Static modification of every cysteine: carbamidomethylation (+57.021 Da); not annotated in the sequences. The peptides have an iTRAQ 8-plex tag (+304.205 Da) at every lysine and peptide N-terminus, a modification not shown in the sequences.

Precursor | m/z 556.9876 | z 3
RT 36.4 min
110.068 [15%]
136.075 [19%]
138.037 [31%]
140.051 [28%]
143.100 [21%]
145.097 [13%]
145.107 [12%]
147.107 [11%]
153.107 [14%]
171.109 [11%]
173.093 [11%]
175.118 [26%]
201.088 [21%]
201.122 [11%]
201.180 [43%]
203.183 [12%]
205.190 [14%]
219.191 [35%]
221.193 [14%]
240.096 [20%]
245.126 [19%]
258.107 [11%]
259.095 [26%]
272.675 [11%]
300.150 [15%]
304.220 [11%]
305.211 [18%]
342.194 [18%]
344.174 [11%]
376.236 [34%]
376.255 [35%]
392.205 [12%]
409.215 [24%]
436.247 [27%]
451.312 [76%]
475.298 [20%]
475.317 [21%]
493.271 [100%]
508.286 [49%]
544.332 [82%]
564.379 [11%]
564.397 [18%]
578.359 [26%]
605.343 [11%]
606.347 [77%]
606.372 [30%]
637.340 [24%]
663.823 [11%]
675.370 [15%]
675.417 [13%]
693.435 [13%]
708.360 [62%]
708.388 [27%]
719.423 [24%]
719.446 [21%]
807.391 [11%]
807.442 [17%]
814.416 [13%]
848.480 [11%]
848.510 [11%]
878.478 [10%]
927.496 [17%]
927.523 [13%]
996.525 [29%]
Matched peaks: 451.31 is y1, 564.40 is y2, 693.44 is y3, 436.25 is b1, 493.27 is b2, 606.35 is b3, 719.45 is b4, 848.48 is b5, 675.42 is y3-H2O, 578.36 is a3, 305.21 is whole tag
First choice: MGIIEQELK
ID confidence: very high
Formula: C60[13C]14H129N17[15N]2O21S; Calculated mass: 1667.9742 Da; Precursor error: -19.9 ppm; Bonds covered: 8 of 8; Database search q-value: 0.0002; Taxon: Arachis hypogaea; Observed mass: 1667.941 Da; Order taken from the database: none

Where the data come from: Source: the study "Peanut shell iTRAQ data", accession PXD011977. Material from Arachis hypogaea was analysed. Experimental condition: run type: fraction series; material: shell; extract: high-pH reversed-phase peptide fraction; itraq channels: mixed treatment conditions. Digestion of the proteins employed trypsin. For these measurements the instrument was TripleTOF 5600.